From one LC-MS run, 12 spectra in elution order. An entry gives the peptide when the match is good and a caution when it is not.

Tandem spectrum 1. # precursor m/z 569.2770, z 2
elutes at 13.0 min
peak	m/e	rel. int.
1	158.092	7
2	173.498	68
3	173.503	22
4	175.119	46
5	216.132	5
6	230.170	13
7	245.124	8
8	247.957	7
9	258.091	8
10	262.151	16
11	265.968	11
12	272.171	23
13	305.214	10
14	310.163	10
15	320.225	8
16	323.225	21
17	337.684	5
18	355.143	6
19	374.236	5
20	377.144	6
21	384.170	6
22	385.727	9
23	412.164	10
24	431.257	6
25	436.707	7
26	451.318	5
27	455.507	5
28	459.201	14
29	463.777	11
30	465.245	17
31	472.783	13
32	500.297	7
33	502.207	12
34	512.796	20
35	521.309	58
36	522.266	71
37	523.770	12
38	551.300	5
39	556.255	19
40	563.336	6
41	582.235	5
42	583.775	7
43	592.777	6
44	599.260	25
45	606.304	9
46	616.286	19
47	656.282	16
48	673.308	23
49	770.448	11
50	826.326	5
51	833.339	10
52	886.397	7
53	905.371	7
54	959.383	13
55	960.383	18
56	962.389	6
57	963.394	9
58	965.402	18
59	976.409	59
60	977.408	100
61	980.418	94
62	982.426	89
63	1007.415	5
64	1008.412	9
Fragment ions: y1 +R at 175.119, y2 +S at 262.151, y5 +PPC(+57.02) at 616.286, y6 +G at 673.308, b1 +(+304.21)-C(+57.02) at 465.245, b2 +G at 522.266, y1-NH3 at 158.092, y2-NH3 at 245.124, y4-NH3 at 502.207, y5-NH3 at 599.260, y6-NH3 at 656.282, int PPC(+57.02) at 355.143, int GPPC(+57.02) at 412.164, cleaved tag at 305.214
Best match: (+304.21)-C(+57.02)GPPC(+57.02)SR
Confidence: 0.55

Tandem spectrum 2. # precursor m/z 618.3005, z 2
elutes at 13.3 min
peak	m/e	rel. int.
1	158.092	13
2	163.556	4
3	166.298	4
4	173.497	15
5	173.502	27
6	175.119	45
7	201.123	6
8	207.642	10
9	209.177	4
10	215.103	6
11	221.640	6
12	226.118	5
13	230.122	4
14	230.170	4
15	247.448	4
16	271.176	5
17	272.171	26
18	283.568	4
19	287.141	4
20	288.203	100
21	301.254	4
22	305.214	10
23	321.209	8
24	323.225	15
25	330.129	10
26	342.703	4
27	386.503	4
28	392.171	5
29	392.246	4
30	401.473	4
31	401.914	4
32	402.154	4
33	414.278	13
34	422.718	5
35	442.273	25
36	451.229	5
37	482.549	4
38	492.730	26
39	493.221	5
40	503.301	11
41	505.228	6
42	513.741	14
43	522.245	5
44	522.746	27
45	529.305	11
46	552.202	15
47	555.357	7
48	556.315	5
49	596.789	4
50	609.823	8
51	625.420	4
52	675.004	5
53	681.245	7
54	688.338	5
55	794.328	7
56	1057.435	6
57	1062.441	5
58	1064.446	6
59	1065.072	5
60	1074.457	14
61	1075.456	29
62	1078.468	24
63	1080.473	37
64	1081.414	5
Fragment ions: y1 +R at 175.119, y3 +GC(+57.02) at 392.171, y4 +C(+57.02) at 552.202, y5 +E at 681.245, y6 +L at 794.328, b1 +(+304.21)-H at 442.273, b2 +L at 555.357, b4 2+ +EC(+57.02) at 422.718, b5 2+ +G at 451.229, y1-NH3 at 158.092, b6-H2O 2+ at 522.245, a1 at 414.278, cleaved tag at 305.214
Best match: (+304.21)-HLEC(+57.02)GC(+57.02)R
Confidence: 0.90
Elemental formula: C43[13C]7H83N15[15N]2O15S2; Protein match: Slit homolog 3 protein (Slit3, O88280)

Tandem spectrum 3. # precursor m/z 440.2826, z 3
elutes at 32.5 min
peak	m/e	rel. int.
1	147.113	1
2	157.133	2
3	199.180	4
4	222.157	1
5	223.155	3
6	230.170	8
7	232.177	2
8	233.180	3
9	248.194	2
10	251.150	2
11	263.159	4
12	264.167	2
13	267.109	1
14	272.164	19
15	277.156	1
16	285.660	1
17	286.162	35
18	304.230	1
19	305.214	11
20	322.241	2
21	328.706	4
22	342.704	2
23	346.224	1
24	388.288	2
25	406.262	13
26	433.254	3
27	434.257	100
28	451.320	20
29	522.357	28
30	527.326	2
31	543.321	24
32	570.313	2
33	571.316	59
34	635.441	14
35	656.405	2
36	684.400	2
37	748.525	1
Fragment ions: y1 +K(+304.21) at 451.320, y2 +A at 522.357, y3 +L at 635.441, y4 +L at 748.525, cleaved tag at 305.214
Best match: (+42.01)-LATVGSLLAK(+304.21)
Confidence: 0.30

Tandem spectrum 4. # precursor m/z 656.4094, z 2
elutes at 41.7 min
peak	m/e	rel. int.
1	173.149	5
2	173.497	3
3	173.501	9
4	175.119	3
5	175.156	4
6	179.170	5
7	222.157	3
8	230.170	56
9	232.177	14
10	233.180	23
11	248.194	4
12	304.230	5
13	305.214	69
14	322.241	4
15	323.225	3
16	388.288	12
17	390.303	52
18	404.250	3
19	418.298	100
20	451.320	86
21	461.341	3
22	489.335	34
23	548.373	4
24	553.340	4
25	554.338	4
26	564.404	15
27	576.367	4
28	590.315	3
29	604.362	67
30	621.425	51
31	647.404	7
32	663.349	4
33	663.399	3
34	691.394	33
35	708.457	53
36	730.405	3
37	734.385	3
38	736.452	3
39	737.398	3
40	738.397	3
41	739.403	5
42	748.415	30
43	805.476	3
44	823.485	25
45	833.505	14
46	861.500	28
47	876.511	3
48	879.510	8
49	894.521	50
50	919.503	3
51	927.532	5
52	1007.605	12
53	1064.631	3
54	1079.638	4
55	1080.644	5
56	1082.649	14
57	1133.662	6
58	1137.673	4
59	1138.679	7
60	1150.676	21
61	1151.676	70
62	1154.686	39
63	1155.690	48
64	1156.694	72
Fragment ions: y1 +K(+304.21) at 451.320, y2 +L at 564.404, y3 +G at 621.425, y4 +D at 736.452, y5 +S at 823.485, y6 +A at 894.521, b1 +(+304.21)-I at 418.298, b2 +A at 489.335, b3 +S at 576.367, b4 +D at 691.394, b5 +G at 748.415, b6 +L at 861.500, y5-H2O at 805.476, y6-H2O at 876.511, b5-H2O at 730.405, a1 at 390.303, a2 at 461.341, a3 at 548.373, a4 at 663.399, a6 at 833.505, prec-H2O 2+ at 647.404, cleaved tag at 305.214
Best match: (+304.21)-IASDGLK(+304.21)
Confidence: 0.90
Elemental formula: C46[13C]14H104N10[15N]4O17

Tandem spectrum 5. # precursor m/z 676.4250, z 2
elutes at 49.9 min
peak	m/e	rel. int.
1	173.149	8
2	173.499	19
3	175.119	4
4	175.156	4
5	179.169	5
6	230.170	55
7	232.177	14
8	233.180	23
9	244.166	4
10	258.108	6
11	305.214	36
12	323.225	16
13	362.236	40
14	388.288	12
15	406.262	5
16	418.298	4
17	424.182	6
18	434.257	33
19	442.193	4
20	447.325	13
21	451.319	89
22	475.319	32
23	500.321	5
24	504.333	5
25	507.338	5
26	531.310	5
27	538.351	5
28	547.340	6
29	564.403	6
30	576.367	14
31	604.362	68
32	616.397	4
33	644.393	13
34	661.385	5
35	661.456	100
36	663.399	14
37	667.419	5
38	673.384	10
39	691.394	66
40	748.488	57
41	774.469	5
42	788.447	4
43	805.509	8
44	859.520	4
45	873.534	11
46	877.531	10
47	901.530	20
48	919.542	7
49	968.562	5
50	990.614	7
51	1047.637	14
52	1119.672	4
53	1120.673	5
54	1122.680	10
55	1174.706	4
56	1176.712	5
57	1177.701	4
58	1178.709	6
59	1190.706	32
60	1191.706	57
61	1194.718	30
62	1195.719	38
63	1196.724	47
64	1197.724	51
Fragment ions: y1 +K(+304.21) at 451.319, y2 +L at 564.403, y3 +P at 661.456, y4 +S at 748.488, y5 +E at 877.531, y6 +L at 990.614, b1 +(+304.21)-G at 362.236, b2 +L at 475.319, b3 +E at 604.362, b4 +S at 691.394, b5 +P at 788.447, b6 +L at 901.530, y5-H2O at 859.520, b4-H2O at 673.384, a2 at 447.325, a3 at 576.367, a4 at 663.399, a6 at 873.534, prec-H2O 2+ at 667.419, cleaved tag at 305.214
Best match: (+304.21)-GLESPLK(+304.21)
Confidence: 0.95
Elemental formula: C49[13C]14H108N10[15N]4O17

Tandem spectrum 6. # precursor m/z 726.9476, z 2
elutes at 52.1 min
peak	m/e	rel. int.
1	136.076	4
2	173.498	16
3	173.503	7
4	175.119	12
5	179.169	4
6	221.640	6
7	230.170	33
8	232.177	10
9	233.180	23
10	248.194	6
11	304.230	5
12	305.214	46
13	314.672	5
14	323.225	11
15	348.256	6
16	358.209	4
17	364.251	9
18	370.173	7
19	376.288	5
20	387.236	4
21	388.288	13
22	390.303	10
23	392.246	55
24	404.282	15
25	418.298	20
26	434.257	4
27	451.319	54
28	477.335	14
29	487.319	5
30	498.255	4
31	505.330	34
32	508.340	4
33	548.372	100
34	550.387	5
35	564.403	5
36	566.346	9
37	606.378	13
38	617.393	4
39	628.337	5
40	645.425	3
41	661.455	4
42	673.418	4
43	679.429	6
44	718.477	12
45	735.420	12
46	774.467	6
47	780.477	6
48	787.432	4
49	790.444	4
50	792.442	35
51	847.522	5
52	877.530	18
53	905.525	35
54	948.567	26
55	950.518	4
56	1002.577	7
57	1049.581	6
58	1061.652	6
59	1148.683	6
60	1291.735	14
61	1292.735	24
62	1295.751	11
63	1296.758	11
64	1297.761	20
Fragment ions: y1 +K(+304.21) at 451.319, y3 +VE at 679.429, y4 +T at 780.477, y5 +P at 877.530, y6 +A at 948.567, y7 +I at 1061.652, b1 +(+304.21)-S at 392.246, b2 +I at 505.330, b4 +AP at 673.418, b5 +T at 774.467, b7 +VE at 1002.577, b2-H2O at 487.319, a1 at 364.251, a2 at 477.335, a3 at 548.372, a4 at 645.425, cleaved tag at 305.214
Best match: (+304.21)-SIAPTVEK(+304.21)
Confidence: 0.85
Elemental formula: C53[13C]14H115N11[15N]4O19

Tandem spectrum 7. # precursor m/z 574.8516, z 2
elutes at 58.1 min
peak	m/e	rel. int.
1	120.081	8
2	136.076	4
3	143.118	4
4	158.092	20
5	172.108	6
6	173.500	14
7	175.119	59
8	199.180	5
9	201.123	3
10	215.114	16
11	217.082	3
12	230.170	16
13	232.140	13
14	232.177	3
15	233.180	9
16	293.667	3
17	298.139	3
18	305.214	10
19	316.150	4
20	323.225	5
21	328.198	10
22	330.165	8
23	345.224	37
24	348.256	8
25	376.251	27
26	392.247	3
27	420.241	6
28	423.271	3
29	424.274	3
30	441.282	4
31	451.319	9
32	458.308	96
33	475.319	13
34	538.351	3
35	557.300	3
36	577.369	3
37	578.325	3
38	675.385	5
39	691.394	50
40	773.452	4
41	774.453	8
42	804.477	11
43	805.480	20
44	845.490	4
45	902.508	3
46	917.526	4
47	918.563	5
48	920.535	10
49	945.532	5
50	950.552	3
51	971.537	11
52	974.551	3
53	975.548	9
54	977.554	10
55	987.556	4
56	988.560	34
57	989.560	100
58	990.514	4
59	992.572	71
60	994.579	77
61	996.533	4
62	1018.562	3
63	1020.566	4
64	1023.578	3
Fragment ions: y1 +R at 175.119, y2 +G at 232.140, y3 +L at 345.224, y4 +L at 458.308, y7 +VTD at 773.452, b1 +(+304.21)-A at 376.251, b2 +V at 475.319, b4 +TD at 691.394, b5 +L at 804.477, y1-NH3 at 158.092, y2-NH3 at 215.114, y3-NH3 at 328.198, y4-NH3 at 441.282, a1 at 348.256, int VT at 201.123, int TD at 217.082, int VTD-H2O at 298.139, int VTD at 316.150, int TDL at 330.165, cleaved tag at 305.214
Best match: (+304.21)-AVTDLLGR
Confidence: 0.90
Elemental formula: C44[13C]7H90N12[15N]2O15

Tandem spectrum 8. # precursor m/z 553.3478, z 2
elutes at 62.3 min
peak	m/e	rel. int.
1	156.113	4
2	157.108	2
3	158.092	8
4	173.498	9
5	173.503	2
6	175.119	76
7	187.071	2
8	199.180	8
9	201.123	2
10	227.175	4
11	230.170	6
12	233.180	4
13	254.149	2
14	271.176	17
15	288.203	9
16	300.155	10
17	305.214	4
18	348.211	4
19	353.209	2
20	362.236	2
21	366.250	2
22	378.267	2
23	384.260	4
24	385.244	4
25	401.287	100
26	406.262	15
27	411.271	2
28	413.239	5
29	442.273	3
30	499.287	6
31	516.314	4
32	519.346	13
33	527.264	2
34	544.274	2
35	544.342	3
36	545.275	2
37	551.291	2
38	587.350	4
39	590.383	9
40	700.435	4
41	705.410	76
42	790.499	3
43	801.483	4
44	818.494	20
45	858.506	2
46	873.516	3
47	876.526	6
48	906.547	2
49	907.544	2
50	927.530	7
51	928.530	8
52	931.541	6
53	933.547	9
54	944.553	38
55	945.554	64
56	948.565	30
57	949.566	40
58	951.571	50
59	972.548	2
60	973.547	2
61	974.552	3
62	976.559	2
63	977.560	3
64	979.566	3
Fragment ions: y1 +R at 175.119, y2 +I at 288.203, y3 +I at 401.287, y4 +D at 516.314, y5 +A at 587.350, y6 +I at 700.435, b1 +(+304.21)-T at 406.262, b2 +I at 519.346, b3 +A at 590.383, b4 +D at 705.410, b5 +I at 818.494, y1-H2O at 157.108, y1-NH3 at 158.092, y2-NH3 at 271.176, y3-NH3 at 384.260, y4-NH3 at 499.287, a1 at 378.267, a5 at 790.499, prec-H2O 2+ at 544.342, int AD at 187.071, int II-CO at 199.180, int II at 227.175, int IAD at 300.155, int IADI at 413.239, cleaved tag at 305.214
Best match: (+304.21)-TIADIIR
Confidence: 0.85
Not ruled out: (+304.21)-TLADLIR, probability 0.05
Elemental formula: C43[13C]7H89N11[15N]2O14

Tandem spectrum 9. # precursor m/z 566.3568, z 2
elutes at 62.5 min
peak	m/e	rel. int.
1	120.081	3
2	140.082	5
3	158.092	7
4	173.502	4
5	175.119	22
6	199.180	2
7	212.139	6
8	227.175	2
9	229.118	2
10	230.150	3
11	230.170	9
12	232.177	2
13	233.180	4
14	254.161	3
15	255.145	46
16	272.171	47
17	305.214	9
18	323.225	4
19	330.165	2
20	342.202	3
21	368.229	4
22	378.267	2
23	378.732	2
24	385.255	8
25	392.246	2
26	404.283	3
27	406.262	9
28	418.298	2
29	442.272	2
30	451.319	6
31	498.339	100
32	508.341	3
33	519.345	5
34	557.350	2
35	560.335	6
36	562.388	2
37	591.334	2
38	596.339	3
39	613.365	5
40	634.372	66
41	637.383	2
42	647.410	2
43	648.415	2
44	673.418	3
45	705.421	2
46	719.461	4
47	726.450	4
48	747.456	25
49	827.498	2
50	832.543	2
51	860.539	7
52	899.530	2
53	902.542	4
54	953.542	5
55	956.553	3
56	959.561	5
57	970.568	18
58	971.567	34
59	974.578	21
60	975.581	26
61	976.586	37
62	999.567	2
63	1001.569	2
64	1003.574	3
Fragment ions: y1 +R at 175.119, y2 +P at 272.171, y3 +I at 385.255, y4 +I at 498.339, y5 +D at 613.365, y6 +L at 726.450, b1 +(+304.21)-T at 406.262, b2 +L at 519.345, b3 +D at 634.372, b4 +I at 747.456, b5 +I at 860.539, y1-NH3 at 158.092, y2-H2O at 254.161, y2-NH3 at 255.145, y3-NH3 at 368.229, y5-NH3 at 596.339, a1 at 378.267, a4 at 719.461, a5 at 832.543, prec-H2O 2+ at 557.350, int II-CO at 199.180, int II at 227.175, int LD at 229.118, int LDI at 342.202, cleaved tag at 305.214
Best match: (+304.21)-TLDIIPR
Confidence: 0.95
Elemental formula: C45[13C]7H91N11[15N]2O14

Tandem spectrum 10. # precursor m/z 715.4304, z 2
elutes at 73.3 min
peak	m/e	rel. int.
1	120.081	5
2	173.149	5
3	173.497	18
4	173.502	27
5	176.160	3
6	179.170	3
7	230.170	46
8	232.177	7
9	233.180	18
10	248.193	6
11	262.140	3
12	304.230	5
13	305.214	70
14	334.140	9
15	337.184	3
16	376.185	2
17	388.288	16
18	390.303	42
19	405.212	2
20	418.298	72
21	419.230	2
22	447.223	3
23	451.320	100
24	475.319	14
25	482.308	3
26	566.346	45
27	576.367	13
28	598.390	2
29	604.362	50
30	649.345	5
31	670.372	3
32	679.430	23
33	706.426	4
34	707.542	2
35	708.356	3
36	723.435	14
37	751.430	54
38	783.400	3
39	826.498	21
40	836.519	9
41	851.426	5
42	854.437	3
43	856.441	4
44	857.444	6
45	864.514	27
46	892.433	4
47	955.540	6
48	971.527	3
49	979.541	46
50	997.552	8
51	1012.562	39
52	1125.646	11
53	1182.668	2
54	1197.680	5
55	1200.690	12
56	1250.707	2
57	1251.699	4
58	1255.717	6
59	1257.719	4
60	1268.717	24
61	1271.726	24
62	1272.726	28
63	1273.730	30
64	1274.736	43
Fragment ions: y1 +K(+304.21) at 451.320, y2 +F at 598.390, y4 +DI at 826.498, y5 +E at 955.540, y6 +G at 1012.562, b1 +(+304.21)-L at 418.298, b2 +G at 475.319, b3 +E at 604.362, b6 +DIF at 979.541, a1 at 390.303, a3 at 576.367, prec-H2O 2+ at 706.426, int DIF at 376.185, immonium F at 120.081, cleaved tag at 305.214
Best match: (+304.21)-LGEDIFK(+304.21)
Confidence: 0.35

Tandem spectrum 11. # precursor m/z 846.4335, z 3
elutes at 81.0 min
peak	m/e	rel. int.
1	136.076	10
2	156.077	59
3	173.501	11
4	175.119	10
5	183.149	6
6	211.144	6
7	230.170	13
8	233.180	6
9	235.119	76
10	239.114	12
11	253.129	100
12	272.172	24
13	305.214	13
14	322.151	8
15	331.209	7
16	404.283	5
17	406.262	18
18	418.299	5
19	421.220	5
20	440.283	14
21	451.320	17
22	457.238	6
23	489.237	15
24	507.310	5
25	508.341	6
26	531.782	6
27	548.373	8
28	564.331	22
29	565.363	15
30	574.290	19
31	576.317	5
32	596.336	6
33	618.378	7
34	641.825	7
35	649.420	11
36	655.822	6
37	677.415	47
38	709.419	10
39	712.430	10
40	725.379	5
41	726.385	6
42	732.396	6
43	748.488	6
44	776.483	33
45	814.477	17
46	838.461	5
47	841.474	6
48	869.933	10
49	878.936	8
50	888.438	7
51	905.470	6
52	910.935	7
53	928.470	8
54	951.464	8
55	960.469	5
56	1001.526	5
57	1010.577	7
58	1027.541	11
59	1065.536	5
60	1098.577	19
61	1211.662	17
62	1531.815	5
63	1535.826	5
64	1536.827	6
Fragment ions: y1 +K(+304.21) at 451.320, y2 +G at 508.341, y3 +G at 565.363, y4 +F at 712.430, y5 +E at 841.474, b1 +(+304.21)-T at 406.262, b6 2+ at 489.237, b8 2+ +IG at 574.290, b9 2+ +Y at 655.822, immonium Y at 136.076, cleaved tag at 305.214
Best match: (+304.21)-TAHSEM(+15.99)IGYWTVEFGGK(+304.21)
Confidence: 0.90
Elemental formula: C103[13C]14H175N23[15N]4O33S

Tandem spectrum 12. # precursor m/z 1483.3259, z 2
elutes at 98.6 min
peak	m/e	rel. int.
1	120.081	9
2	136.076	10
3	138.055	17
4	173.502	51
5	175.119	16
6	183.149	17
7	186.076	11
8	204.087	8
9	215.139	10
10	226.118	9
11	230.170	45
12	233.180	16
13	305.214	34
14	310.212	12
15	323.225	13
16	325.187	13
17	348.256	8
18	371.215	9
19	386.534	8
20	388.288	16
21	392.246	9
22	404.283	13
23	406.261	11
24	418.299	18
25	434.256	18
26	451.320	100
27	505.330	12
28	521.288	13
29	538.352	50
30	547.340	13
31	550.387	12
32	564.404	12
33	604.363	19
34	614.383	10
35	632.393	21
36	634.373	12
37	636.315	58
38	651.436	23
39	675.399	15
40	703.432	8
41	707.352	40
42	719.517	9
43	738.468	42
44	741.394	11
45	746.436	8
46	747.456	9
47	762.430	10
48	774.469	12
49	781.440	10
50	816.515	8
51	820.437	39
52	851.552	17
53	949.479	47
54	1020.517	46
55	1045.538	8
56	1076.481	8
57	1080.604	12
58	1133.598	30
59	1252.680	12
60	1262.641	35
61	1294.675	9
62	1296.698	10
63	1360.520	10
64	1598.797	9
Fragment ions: y1 +K(+304.21) at 451.320, y2 +S at 538.352, y3 +I at 651.436, y4 +S at 738.468, y5 +L at 851.552, b1 +(+304.21)-S at 392.246, b2 +E at 521.288, b3 +D at 636.315, b4 +A at 707.352, b5 +L at 820.437, b6 +E at 949.479, b7 +A at 1020.517, b8 +L at 1133.598, b9 +E at 1262.641, int LT at 215.139, int PVL at 310.212, cleaved tag at 305.214
Best match: (+304.21)-SEDALEALEPVLTSQNILSISK(+304.21)
Confidence: 0.99
Elemental formula: C118[13C]14H223N27[15N]4O44

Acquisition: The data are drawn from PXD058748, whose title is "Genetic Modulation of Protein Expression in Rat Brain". The specimen is from Rattus norvegicus. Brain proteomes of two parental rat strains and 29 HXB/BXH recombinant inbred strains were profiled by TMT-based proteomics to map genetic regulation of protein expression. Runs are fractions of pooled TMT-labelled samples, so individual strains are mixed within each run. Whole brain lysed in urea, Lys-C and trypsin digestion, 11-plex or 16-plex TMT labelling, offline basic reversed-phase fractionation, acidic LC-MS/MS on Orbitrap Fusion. The sample: material: whole brain. The sample was digested using trypsin. The instrument was Orbitrap Fusion, and the fragmentation method was HCD.